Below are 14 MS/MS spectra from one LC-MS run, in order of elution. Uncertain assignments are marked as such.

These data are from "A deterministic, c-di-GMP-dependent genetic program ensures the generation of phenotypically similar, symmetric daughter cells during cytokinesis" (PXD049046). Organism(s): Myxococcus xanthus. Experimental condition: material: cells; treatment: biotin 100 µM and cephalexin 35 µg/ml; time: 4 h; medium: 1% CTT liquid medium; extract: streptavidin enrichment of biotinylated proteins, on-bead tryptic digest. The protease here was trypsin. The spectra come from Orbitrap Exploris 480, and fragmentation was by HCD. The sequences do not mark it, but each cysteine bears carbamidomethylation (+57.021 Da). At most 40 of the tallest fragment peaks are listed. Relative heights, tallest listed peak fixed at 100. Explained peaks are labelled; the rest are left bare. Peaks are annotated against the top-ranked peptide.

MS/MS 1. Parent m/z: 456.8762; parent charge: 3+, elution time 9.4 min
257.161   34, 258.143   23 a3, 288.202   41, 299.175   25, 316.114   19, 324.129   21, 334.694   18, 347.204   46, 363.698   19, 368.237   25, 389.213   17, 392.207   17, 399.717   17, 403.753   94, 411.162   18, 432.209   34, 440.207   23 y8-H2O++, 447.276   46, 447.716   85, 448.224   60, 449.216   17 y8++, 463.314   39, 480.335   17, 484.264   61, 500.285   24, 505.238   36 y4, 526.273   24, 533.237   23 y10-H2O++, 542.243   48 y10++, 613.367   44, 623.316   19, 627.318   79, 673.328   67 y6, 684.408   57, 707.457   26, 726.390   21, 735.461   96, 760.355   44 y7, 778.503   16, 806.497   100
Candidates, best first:
1) DGLDAHSPANTDR - 0.90
Modified residues: none | Calculated mass: 1367.6066 Da | Explained intensity: 18%

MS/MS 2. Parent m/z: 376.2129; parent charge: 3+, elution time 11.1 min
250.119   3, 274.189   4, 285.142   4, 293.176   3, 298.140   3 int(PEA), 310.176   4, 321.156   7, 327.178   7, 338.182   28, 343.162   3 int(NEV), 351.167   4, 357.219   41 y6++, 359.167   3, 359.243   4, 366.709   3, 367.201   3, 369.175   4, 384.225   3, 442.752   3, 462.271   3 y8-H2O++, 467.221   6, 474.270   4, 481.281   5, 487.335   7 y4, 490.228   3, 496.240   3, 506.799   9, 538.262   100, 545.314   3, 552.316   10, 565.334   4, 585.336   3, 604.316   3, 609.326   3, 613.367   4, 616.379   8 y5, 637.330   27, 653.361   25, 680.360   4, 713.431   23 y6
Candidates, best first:
1) ANEVPEAIRK - 0.90
Modified residues: none | Calculated mass: 1125.6142 Da | Explained intensity: 23% | Species: Myxococcus xanthus

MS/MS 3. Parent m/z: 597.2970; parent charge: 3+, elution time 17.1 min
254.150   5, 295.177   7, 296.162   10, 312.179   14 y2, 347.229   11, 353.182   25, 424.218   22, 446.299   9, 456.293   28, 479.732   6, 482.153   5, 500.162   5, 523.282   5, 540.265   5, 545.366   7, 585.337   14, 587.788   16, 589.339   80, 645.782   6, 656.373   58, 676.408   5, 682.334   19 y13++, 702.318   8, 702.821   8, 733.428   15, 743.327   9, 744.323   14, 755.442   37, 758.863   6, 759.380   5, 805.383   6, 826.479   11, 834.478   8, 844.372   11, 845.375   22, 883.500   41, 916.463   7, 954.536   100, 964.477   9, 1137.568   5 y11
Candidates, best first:
1) LANGAPEAGGPSLDDIHR - 0.60
Another precursor seems to contribute: ENDTGMVVLSK, 2+, precursor 596.80. Ions: 347.229 y3 | 446.299 y4 | 545.366 y5 | 676.408 y6 | 733.428 y7 | 834.478 y8

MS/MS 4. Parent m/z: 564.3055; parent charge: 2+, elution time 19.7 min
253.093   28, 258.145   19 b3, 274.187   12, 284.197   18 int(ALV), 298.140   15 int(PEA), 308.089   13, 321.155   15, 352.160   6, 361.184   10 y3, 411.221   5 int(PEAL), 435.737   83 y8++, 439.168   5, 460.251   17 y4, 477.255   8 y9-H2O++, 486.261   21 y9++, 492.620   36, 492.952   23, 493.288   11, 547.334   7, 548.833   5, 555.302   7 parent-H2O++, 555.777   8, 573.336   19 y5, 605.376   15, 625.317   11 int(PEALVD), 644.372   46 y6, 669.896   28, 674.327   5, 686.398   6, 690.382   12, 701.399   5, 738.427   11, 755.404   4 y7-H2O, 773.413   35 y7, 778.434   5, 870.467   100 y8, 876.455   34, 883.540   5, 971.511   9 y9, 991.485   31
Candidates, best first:
1) GVTPEALVDAR - 0.99
Modified residues: none | Calculated mass: 1126.5982 Da | Explained intensity: 57% | Species: Myxococcus xanthus

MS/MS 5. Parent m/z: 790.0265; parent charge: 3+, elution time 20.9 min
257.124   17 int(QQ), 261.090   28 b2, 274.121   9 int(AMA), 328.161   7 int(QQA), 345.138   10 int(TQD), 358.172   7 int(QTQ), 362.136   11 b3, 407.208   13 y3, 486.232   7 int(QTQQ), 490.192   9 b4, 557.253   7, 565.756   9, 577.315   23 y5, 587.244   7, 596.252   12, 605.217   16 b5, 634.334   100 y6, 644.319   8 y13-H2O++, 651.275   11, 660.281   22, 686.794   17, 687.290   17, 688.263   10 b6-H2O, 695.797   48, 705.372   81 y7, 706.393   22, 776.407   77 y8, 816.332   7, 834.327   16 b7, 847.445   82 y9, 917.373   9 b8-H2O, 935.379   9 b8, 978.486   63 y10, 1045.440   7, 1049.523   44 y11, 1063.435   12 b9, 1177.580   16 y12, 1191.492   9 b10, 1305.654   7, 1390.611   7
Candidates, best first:
1) METQDTQTQQQAMAAAGGITMR - 0.99
Modified residues: none | Calculated mass: 2367.0617 Da | Explained intensity: 77% | Species: Myxococcus xanthus

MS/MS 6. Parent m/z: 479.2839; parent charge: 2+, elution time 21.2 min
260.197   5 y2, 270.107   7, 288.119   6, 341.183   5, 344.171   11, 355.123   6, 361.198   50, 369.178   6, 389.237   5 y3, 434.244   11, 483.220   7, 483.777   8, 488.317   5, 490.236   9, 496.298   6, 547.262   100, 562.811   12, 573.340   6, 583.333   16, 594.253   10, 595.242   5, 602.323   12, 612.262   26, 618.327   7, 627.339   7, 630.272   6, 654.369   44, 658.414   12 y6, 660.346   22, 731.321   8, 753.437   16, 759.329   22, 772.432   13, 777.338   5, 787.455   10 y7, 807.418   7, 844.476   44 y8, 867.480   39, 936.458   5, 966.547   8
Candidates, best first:
1) IGEGLVELK - 0.90
Modified residues: none | Calculated mass: 956.5542 Da | Explained intensity: 12% | Species: Myxococcus xanthus
Another precursor seems to contribute: EDQKEFLGEWR, 3+, precursor 479.56. Ions: 361.198 y2 | 547.262 y4 | 630.272 b5 | 660.346 y5 | 777.338 b6 | 807.418 y6 | 936.458 y7

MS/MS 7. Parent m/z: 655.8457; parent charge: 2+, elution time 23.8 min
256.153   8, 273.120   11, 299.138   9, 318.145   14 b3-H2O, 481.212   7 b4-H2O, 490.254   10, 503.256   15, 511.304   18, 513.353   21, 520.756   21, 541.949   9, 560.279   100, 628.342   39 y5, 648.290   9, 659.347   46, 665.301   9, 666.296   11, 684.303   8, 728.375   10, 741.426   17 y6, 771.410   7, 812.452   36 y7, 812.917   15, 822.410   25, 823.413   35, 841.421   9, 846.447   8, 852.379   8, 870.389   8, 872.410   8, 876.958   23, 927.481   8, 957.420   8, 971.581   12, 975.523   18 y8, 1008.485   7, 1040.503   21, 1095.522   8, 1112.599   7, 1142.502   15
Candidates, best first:
1) ATYYALPNLER - 0.90
Modified residues: none | Calculated mass: 1309.6667 Da | Explained intensity: 19% | Species: Myxococcus xanthus
Another precursor seems to contribute: NAHSATTWSGQYVGGAEAR, 3+, precursor 654.97. Ions: 503.256 y5 | 560.279 y6 | 659.347 y7 | 822.410 y8

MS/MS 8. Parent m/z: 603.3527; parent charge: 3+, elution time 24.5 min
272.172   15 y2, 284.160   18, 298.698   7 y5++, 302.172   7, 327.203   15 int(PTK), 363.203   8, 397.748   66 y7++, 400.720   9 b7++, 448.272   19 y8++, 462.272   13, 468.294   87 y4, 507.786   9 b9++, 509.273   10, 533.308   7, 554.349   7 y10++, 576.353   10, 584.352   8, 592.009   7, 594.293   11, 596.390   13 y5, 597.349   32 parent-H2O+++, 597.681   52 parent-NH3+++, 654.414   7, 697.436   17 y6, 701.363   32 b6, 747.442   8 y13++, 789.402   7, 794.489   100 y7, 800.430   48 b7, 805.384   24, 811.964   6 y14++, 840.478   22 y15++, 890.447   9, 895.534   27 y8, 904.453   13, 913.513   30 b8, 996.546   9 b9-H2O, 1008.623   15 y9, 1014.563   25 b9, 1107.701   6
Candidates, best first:
1) KGEWSIVLTPTKPVPR - 0.99
Modified residues: none | Calculated mass: 1807.0356 Da | Explained intensity: 80% | Species: Myxococcus xanthus

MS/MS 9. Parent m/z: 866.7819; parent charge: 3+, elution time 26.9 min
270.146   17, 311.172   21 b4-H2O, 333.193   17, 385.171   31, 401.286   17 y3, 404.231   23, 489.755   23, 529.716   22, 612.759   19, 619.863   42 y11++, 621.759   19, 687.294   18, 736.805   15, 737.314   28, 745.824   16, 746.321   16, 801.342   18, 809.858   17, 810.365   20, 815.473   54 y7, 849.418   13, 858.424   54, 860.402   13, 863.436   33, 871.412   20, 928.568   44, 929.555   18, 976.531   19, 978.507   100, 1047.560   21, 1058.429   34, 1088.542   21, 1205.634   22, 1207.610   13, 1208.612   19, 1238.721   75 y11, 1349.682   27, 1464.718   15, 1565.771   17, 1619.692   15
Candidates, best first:
1) ASAVNQDGGSTGLTTPNVLSQQALIR - 0.60

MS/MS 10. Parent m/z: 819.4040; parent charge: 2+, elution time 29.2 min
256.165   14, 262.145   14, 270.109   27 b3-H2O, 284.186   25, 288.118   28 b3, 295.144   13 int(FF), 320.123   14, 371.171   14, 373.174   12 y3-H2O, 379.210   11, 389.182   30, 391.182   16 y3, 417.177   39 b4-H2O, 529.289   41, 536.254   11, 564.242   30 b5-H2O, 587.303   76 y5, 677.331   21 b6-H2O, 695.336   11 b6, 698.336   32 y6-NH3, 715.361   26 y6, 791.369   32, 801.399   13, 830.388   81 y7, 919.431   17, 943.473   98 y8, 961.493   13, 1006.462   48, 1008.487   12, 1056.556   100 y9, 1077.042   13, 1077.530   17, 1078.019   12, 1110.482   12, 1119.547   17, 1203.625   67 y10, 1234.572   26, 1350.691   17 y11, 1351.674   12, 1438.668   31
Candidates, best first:
1) EGTFFLIDQPVEDK - 0.99
Modified residues: none | Calculated mass: 1636.7985 Da | Explained intensity: 61% | Species: Myxococcus xanthus

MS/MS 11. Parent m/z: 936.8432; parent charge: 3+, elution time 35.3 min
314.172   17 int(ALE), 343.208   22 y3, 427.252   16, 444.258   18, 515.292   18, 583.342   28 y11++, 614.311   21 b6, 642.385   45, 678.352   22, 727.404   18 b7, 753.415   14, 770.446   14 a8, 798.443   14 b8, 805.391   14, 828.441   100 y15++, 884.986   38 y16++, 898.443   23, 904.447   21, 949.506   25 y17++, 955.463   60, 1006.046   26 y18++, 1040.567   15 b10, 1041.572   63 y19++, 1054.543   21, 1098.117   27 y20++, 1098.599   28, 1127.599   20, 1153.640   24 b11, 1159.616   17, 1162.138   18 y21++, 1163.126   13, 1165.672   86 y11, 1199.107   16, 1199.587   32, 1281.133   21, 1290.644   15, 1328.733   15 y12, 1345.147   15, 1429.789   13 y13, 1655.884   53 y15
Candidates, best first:
1) VGESLQIALELPETYPVEALQGKPAR - 0.90
Modified residues: none | Calculated mass: 2807.5069 Da | Explained intensity: 59% | Species: Myxococcus xanthus

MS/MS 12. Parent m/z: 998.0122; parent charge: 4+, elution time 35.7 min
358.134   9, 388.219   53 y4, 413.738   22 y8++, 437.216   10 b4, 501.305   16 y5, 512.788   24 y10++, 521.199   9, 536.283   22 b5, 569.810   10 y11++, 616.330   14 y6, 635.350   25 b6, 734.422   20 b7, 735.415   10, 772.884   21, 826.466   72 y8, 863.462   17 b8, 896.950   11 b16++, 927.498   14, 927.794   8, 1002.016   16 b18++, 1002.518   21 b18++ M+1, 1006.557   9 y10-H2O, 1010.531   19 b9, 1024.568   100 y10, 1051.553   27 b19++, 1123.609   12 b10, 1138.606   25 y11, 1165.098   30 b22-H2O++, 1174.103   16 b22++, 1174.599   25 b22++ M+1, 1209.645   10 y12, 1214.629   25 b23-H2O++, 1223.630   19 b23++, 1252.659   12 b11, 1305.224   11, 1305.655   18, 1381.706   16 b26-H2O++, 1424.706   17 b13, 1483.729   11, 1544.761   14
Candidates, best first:
1) IGHEVVVEFLEGDPDRPIVTGSVYNGANPTPIDLPGSK - 0.99
Modified residues: none | Calculated mass: 3988.0218 Da | Explained intensity: 85% | Species: Myxococcus xanthus

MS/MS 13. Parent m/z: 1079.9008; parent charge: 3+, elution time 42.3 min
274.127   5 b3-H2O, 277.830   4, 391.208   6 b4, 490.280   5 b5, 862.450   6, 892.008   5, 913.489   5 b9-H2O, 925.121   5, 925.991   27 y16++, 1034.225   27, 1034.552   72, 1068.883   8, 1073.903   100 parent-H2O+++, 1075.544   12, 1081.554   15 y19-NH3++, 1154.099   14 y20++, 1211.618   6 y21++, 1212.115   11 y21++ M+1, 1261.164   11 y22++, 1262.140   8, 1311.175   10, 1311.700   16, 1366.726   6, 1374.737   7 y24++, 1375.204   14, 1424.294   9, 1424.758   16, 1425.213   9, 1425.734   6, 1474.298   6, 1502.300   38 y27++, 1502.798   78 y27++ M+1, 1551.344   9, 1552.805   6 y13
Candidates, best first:
1) HPGVVQVVDQNVDAARPYFVLELMQGSLR - 0.90
Modified residues: none | Calculated mass: 3236.6765 Da | Explained intensity: 57%

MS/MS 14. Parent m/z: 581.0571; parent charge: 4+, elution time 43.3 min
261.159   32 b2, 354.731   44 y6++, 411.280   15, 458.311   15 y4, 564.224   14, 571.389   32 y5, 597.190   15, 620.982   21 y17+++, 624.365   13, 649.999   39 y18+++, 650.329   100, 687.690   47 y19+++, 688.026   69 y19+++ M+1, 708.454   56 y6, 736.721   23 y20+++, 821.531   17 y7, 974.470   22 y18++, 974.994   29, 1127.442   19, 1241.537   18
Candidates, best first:
1) IFISGGDHDMAENIIHLVLAR - 0.90
Modified residues: none | Calculated mass: 2320.1998 Da | Explained intensity: 65%